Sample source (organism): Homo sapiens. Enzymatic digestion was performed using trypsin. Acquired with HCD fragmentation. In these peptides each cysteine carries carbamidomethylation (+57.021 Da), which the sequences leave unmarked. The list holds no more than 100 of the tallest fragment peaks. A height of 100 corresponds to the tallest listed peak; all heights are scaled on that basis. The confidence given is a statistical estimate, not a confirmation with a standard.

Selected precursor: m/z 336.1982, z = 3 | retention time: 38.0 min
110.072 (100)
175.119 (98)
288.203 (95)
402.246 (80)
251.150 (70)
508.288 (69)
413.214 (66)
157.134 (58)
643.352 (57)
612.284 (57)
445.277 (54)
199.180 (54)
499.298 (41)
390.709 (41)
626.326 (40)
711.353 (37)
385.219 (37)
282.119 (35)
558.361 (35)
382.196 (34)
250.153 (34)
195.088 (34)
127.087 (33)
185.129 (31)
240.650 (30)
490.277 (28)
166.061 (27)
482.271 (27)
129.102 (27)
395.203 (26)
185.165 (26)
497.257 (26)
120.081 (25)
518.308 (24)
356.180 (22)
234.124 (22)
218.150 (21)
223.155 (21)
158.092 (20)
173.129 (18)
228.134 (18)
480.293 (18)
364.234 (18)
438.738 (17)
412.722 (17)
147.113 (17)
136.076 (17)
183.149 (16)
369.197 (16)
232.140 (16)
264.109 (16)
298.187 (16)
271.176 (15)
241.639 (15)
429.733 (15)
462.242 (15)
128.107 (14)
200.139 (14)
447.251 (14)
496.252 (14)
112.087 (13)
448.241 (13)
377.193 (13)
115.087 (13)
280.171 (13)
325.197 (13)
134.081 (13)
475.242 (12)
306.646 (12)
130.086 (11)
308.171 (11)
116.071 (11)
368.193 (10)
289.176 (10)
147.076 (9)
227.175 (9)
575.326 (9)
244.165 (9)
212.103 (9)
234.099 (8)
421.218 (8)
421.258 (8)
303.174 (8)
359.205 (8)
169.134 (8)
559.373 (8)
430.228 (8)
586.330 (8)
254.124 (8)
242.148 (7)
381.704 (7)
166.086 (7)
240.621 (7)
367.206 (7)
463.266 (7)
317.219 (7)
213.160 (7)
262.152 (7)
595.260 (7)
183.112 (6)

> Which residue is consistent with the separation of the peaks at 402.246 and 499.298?
The gap comes to 97.052. The residue that fits is proline (P), residue mass 97.053.

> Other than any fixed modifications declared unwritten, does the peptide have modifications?
No.

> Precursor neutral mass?
1005.573 Da, where the mass equals 3 times (m/z − 1.00728).

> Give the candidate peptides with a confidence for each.
LLHGSPNLR 99%

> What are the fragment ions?
imm H 110.072, imm R-NH3 112.087, y1-NH3+ 158.092, y1+ 175.119, internal HG 195.088, a2+ 199.180, internal NL-CO 200.139, internal PN 212.103, internal LH-CO 223.155, b2+ 227.175, internal NL 228.134, y4-NH3++ 241.639, y4++ 250.153, internal LH 251.150, internal HGS-H2O 264.109, y2-NH3+ 271.176, internal HGS 282.119, y2+ 288.203, b6++ 303.174, internal LHG 308.171, b3+ 364.234, y7-H2O++ 381.704, y7-NH3++ 382.196, y3-NH3+ 385.219, y7++ 390.709, internal LHGS 395.203, y3+ 402.246, b4+ 421.258, y8-NH3++ 438.738, y8++ 447.251, a5+ 480.293, y4-NH3+ 482.271, b5-H2O+ 490.277, y4+ 499.298, b5+ 508.288, y5+ 586.330, y6-NH3+ 626.326, y6+ 643.352

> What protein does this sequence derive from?
F-box/LRR-repeat protein 6 (FBXL6, Q8N531), residues 379 to 387.

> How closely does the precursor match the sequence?
Computed m/z 336.1979, giving +0.8 ppm error.

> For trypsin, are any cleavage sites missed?
No.